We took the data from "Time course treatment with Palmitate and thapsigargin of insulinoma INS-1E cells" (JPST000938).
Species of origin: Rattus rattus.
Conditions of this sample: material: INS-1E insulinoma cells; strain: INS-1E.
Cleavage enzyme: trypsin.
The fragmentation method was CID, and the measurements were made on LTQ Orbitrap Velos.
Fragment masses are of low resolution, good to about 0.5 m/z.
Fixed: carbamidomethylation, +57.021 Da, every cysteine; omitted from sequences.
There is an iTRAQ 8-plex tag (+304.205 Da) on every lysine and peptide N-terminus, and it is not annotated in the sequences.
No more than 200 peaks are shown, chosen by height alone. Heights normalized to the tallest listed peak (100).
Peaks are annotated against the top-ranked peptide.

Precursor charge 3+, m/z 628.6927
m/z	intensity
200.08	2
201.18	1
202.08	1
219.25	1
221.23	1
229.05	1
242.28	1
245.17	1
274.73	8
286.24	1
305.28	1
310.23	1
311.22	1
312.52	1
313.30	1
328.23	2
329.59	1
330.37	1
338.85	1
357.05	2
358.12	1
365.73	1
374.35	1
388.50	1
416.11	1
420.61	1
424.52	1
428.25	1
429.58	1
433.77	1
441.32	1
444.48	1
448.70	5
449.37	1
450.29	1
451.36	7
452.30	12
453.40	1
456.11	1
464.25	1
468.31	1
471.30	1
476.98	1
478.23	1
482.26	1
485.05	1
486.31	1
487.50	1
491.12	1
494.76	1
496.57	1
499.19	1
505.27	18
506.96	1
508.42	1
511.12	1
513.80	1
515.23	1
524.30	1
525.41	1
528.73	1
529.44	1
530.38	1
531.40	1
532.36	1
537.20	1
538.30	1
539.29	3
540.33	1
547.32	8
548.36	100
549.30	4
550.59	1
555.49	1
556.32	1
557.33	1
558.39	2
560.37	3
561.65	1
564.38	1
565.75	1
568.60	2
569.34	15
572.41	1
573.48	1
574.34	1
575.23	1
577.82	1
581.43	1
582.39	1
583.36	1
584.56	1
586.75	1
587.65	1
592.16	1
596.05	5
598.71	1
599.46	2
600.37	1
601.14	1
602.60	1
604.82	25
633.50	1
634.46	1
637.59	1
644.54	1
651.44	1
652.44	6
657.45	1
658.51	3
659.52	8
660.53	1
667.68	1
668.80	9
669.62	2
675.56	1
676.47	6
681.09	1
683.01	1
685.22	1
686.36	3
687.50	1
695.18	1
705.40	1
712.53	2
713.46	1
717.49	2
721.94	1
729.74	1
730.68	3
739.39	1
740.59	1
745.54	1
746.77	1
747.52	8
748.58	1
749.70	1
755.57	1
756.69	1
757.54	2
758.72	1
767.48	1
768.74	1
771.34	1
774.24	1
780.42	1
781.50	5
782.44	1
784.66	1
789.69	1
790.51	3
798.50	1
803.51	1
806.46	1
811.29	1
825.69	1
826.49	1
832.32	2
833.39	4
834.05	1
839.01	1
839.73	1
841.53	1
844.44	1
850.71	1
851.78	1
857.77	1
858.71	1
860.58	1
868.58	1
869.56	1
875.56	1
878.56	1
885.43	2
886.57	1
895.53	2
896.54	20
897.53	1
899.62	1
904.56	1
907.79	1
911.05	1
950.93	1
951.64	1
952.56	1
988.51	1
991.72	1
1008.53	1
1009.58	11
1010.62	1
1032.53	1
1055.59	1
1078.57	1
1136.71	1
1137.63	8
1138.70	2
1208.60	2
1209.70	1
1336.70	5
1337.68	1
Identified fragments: 548.36 is y2 | 604.82 is b8^2+ | 896.54 is b5 | 505.27 is b6^2+ | 569.34 is b7^2+ | 452.30 is b1 | 1009.58 is b6 | 668.80 is b9^2+ | 747.52 is y4 | 1137.63 is b7 | 659.52 is y3-NH3 | 274.73 is y2^2+ | 451.36 is y1 | 652.44 is b3 | 676.47 is y3 | 448.70 is b5^2+ | 596.05 is b8-H2O^2+ | 781.50 is b4 | 1336.70 is b9 | 549.30 is y2 isotope | 539.29 is b2 | 658.51 is y3-H2O | 560.37 is b7-H2O^2+ | 1208.60 is b8 | 1138.70 is b7 isotope | 897.53 is b5 isotope | 453.40 is b1 isotope | 660.53 is y3-NH3 isotope | 540.33 is b2 isotope | 1010.62 is b6 isotope | 748.58 is y4 isotope | 1337.68 is b9 isotope | 782.44 is b4 isotope | 1209.70 is b8 isotope
Proposed peptides:
  FSIEDLQAQPK, probability 0.99
Modifications: only the fixed ones; Molecular formula: C71[13C]14H138N20[15N]2O25; Calculated mass: 1883.0614 Da; Mass error: -2.7 ppm; Cleavages seen: 10 of 10; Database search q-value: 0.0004; Protein match: Thymocyte nuclear protein 1 (Thyn1, Q6P3E0); Protein positions: 76-86; Precursor neutral mass: 1883.056 Da; Order taken from the database: none